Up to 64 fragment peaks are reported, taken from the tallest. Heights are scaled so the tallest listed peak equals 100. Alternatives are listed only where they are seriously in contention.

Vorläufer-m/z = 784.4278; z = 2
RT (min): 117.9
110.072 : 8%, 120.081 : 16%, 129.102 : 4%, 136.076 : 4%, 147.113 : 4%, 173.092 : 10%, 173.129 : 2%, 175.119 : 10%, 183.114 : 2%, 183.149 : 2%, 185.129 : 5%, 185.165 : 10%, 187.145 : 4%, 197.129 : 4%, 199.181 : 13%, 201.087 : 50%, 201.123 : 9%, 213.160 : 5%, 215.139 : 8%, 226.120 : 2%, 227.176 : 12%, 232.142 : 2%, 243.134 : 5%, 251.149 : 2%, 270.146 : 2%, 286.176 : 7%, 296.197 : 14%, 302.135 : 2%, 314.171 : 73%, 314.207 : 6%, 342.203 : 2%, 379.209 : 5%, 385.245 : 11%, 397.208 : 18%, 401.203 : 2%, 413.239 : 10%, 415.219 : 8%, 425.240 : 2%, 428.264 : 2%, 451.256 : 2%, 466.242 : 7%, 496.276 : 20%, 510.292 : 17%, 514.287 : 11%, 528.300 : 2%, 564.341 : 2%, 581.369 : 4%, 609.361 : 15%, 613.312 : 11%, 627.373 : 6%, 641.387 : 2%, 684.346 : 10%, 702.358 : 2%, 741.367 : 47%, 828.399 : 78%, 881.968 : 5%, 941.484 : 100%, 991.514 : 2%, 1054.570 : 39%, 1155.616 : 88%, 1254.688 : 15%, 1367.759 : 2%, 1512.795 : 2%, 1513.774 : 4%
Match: AELVTIISGAFSFGR
Certainty: confident, 99%
Modified residues: none
Share of listed intensity explained: 87%
Bond coverage: 13 of 14
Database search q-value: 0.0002
Observed mass: 1566.841 Da
Stretches of unproven order: A1-E2
Marked peaks: 120.081 = imm. F, 173.092 = a2+, 173.129 = int VT-CO, 175.119 = y1+, 183.114 = int VT-H2O, 185.165 = int LV-CO, 187.145 = int TI-CO, 197.129 = int TI-H2O, 199.181 = int II-CO, 201.087 = b2+, 201.123 = int VT, 213.160 = int LV, 215.139 = int TI, 227.176 = int II, 232.142 = y2+, 243.134 = int EL, 286.176 = a3+, 296.197 = int LVT-H2O, 314.171 = b3+, 314.207 = int LVT, 342.203 = int ELV, 379.209 = y3+, 385.245 = a4+, 413.239 = b4+, 466.242 = y4+, 496.276 = b5-H2O+, 514.287 = b5+, 609.361 = b6-H2O+, 613.312 = y5+, 627.373 = b6+, 684.346 = y6+, 741.367 = y7+, 828.399 = y8+, 941.484 = y9+, 1054.570 = y10+, 1155.616 = y11+, 1254.688 = y12+, 1367.759 = y13+

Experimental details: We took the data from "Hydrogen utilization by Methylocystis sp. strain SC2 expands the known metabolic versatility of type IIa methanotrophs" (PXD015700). Sampled organism(s): Methylocystis hydrogenophila. Sample details: strain: SC2; material: cells. The enzyme used for digestion was trypsin. The experiment used Q Exactive as its mass spectrometer.